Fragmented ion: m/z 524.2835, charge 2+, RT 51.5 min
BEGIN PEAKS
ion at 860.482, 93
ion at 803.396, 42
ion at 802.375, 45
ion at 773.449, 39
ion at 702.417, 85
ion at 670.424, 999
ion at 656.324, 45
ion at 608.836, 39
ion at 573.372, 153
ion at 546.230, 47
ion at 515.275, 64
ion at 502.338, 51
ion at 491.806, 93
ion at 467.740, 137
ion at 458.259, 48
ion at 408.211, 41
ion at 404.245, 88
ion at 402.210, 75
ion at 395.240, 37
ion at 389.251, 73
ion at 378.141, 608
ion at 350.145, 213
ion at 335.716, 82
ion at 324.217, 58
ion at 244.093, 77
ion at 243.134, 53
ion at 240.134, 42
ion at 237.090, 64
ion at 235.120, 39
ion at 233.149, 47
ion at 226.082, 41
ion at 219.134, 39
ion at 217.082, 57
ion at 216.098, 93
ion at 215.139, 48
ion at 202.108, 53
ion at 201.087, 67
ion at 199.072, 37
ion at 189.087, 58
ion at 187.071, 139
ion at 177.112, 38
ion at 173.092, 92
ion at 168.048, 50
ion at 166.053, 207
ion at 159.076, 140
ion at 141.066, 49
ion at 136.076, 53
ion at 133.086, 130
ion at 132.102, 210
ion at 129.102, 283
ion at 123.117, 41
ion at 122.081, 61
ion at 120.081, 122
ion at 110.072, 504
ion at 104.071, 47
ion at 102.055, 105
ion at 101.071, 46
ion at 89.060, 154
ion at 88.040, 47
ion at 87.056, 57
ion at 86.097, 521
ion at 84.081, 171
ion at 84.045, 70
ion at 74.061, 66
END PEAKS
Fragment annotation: 132.102 y(1) +L, 233.149 y(2) +T, 389.251 y(3) +R, 502.338 y(4) +I, 573.372 y(5) +A, 670.424 y(6) +P, 335.716 y(6)^2+, 404.245 y(7)^2+ +H, 378.141 b(3) +[Gln->pyro-Glu]-QEH, 546.230 b(5) +PA, 408.211 b(7)^2+ +IR, 215.139 y(2)-H2O, 395.240 y(7)-H2O^2+, 84.045 a(1), 350.145 a(3), 515.275 prec-H2O^2+, 235.120 int. HP, 74.061 imm T, 86.097 imm L/I, 101.071 imm Q, 102.055 imm E, 110.072 imm H
Candidate sequences:
- [Gln->pyro-Glu]-QEHPAIRTL - 0.99
Modifications: cyclisation to pyroglutamate on the N-terminus | Theoretical neutral mass: 1046.5509 Da | Matched intensity: 55% | Bond coverage: 7 of 8

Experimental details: In terms of species, the sample is from Homo sapiens. Experimental condition: strain: HMy2.C1R transfected with HLA-B*40:02; material: B lymphoblastoid cells; extract: HLA class I-bound peptides (W6/32 immunoaffinity, acid elution). Enzyme field: none; sample not digested. The fragmentation method was HCD, and the measurements were made on Q Exactive.